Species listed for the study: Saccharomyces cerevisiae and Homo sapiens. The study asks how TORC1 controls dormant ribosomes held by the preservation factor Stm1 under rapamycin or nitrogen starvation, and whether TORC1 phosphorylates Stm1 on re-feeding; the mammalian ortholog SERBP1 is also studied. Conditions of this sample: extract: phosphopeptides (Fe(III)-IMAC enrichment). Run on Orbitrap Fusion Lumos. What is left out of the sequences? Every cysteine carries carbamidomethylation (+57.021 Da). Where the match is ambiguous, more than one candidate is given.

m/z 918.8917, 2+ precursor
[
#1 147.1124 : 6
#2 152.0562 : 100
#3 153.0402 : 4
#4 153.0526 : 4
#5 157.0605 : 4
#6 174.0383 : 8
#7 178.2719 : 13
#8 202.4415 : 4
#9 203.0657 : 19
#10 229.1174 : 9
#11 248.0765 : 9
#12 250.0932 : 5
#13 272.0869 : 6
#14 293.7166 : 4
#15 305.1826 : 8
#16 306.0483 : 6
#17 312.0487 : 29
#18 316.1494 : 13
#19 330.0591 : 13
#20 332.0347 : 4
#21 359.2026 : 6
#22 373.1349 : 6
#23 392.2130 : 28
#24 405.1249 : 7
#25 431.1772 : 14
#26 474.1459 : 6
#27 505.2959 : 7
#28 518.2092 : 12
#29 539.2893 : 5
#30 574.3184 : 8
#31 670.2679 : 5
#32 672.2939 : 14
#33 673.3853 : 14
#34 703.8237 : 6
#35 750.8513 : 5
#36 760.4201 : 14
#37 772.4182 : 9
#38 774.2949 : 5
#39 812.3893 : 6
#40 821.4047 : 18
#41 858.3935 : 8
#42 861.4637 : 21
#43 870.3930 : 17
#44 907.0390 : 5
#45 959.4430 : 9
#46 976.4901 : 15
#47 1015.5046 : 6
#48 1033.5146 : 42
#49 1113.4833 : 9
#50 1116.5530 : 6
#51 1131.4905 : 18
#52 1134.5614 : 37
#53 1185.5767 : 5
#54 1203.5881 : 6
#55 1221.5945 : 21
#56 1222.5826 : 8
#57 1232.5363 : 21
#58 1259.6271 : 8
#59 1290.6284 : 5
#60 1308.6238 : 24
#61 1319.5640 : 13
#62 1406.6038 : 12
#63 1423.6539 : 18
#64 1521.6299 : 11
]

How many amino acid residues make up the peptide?
Residues: 18.

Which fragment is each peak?
- y11-H3PO4, 1033.51
- y12-H3PO4, 1134.56
- y4, 392.21
- y14-H3PO4, 1308.62
- y12, 1232.54
- y9-H3PO4, 861.46
- y13-H3PO4, 1221.59
- b2, 203.07
- y15-H3PO4, 1423.65
- y11, 1131.49
- y10-H3PO4, 976.49
- y8-H3PO4, 760.42
- y7-H3PO4, 673.39
- y6, 672.29
- b4, 431.18
- y13, 1319.56
- b3, 316.15
- y14, 1406.60
- b5, 518.21
- y15, 1521.63
- y9, 959.44
- int. DI, 229.12
- y11-H2O, 1113.48
- y3, 305.18
- y13-H3PO4 isotope, 1222.58
- y6-H3PO4, 574.32
- y8, 858.39
- y5, 505.30
- y1, 147.11

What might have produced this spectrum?
SDIDSSTGDTSVS[Phospho]ISGTK - 98%

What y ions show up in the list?
y1, y3, y4, y5, y6, y8, y9, y11, y12, y13, y14 and y15.

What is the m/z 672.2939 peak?
Peak at m/z 672.2939, assigned y6: the last 6 residues (SISGTK), charge 1+.

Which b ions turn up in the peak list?
b2, b3, b4 and b5.

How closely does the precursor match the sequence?
The error is +0.8 ppm, given a calculated m/z of 918.8910.